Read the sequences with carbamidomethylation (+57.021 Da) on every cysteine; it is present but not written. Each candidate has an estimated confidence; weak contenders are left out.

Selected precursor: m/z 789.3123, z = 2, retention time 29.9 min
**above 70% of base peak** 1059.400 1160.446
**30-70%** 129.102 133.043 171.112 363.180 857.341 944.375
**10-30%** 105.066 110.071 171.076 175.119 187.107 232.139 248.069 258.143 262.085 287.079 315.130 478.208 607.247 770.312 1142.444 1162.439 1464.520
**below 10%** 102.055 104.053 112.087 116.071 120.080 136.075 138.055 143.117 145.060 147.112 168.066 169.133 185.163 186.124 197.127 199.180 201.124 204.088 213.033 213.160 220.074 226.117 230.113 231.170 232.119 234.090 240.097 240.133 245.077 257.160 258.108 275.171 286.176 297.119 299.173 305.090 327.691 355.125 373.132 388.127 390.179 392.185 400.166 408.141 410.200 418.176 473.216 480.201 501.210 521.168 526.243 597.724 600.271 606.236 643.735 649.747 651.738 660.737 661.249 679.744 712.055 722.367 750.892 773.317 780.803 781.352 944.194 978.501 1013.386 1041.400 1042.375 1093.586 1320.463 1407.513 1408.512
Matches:
- IGSCTN[+0.9840]SSYEDMGR 99%
Elemental formula: C61H96N18O27S2 | Explained intensity: 70% | Bonds covered: 13 of 13 | Organism: Homo sapiens | Residues whose order the peaks leave open: none
Marked peaks: 1059.40 y_9+, 1160.45 y_10+, 944.38 y_8+, 857.34 y_7+, 363.18 y_3+, 133.04 imm C(cam), 171.11 b_2+, 607.25 y_5+, 478.21 y_4+, 232.14 y_2+, 258.14 b_3+, 248.07 int SC, 770.31 y_6+, 175.12 y_1+, 1464.52 y_13+, 287.08 int GSC-H2O, 1142.44 y_10-H2O+, 262.09 int CT, 136.08 imm Y, 240.13 b_3-H2O+, 400.17 b_4-H2O+, 143.12 a_2+, 660.74 y_11++, 234.09 int CT-CO, 305.09 int GSC, 418.18 b_4+, 220.07 int SC-CO, 1320.46 y_11+, 1041.40 y_9-H2O+, 1042.38 y_9-NH3+, 390.18 a_4+, 145.06 int GS, 408.14 int YED, 651.74 y_11-H2O++, 780.80 prec-NH3++, 1408.51 y_12+ M+1, 102.06 imm E, 104.05 imm M, 501.21 b_5-H2O+, 245.08 int ED, 112.09 imm R-NH3, 1407.51 y_12+

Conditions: In terms of species, the sample is from Homo sapiens. Conditions of this sample: material: ejaculated spermatozoa. Fragmentation: HCD.